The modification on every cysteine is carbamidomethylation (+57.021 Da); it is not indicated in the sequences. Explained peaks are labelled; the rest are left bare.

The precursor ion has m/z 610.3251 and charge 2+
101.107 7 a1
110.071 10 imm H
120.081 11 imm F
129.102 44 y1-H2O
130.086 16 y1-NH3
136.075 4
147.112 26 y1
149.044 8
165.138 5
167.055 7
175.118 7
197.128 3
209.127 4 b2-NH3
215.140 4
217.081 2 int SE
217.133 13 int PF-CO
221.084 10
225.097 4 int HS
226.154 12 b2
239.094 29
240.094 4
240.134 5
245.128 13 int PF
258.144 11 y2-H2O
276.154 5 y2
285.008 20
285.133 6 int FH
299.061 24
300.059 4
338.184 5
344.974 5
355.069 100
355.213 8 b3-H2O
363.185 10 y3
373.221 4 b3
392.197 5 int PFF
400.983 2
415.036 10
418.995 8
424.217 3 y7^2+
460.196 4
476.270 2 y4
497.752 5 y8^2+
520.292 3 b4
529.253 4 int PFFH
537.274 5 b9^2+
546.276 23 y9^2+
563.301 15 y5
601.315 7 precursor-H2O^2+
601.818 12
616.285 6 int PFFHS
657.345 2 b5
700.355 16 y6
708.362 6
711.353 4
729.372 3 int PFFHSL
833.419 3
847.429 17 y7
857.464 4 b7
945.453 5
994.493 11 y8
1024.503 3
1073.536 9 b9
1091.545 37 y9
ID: KPFFHSLSEK
Reliability: 0.99
PTMs: none
Formula: C58H86N14O15
Calculated monoisotopic mass: 1218.6397 Da
Precursor mass error: -3.3 ppm
Backbone bonds with an ion: 9 of 9
Organism: Homo sapiens
Order taken from the database: none

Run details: The sample is from Homo sapiens. Sample conditions: run type: fraction series; strain: HCCLM3; material: cells; health: hepatocellular carcinoma; method: Q Exactive, data-dependent LC-MS/MS. Dissociation method: HCD.